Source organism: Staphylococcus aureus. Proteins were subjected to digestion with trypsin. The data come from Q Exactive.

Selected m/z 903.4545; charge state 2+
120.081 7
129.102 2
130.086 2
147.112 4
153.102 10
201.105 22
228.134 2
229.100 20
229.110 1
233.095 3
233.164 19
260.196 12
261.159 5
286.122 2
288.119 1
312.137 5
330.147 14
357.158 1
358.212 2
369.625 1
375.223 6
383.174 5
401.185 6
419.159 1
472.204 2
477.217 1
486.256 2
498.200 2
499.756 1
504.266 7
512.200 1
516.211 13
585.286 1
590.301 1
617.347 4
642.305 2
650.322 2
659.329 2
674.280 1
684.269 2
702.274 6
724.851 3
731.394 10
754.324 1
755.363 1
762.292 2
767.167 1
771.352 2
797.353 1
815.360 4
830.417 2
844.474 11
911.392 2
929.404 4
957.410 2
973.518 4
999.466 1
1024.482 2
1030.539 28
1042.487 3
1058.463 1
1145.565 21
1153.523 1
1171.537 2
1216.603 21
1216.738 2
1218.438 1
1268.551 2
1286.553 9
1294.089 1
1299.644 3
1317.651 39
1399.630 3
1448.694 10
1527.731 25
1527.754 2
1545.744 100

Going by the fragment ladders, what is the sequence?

Precursor (2+) at m/z 903.4545: neutral mass 1804.894 Da.

In the y series, reading runs from the C-terminus and begins at water plus a proton (19.018):
y1 147.112: +128.094 = K
y2 260.196: +113.084 = L/I
y3 375.223: +115.027 = D
y4 504.266: +129.043 = E
y5 617.347: +113.081 = L/I
y6 731.394: +114.047 = N
y7 844.474: +113.080 = L/I
y8 973.518: +129.044 = E
y9 1030.539: +57.021 = G
y10 1145.565: +115.026 = D
y11 1216.603: +71.038 = A
y12 1317.651: +101.048 = T
y13 1448.694: +131.043 = M
y14 1545.744: +97.050 = P
Gap between the last y ion and the whole peptide (MH+): 260.16 = tentatively F + L/I, order unknown

b ions in order from the N-terminus, measured from a proton (1.007):
b2 261.159: +260.152 = tentatively F + L/I, order unknown
b3 358.212: +97.053 = P
b5 590.301: +232.089 = tentatively M + T, order unknown

These steps get as far as (260.152 Da)PMTADGELNLEDLK, leaving the gaps open. L = Leu or Ile.

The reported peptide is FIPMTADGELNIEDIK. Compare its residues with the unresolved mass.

FI weighs 260.152, for the gap of 260.152.
The whole peptide comes to 1804.892 Da, against 1804.894 measured.

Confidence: confident
Explained peaks:
120.081,immonium F
129.102,y1-H2O
130.086,y1-NH3
147.112,y1
201.105,int. PM-CO
228.134,int. LN
229.100,int. PM
233.095,int. MT
233.164,a2
260.196,y2
261.159,b2
288.119,int. TAD
312.137,int. PMT-H2O
330.147,int. PMT
358.212,b3
375.223,y3
401.185,int. PMTA
419.159,int. MTAD
472.204,int. NIED
486.256,y4-H2O
504.266,y4
516.211,int. PMTAD
590.301,b5
617.347,y5
650.322,y12-H2O²⁺
659.329,y12²⁺
724.851,y13²⁺
731.394,y6
844.474,y7
973.518,y8
1030.539,y9
1145.565,y10
1171.537,b11-H2O
1216.603,y11
1299.644,y12-H2O
1317.651,y12
1448.694,y13
1527.731,y14-H2O
1545.744,y14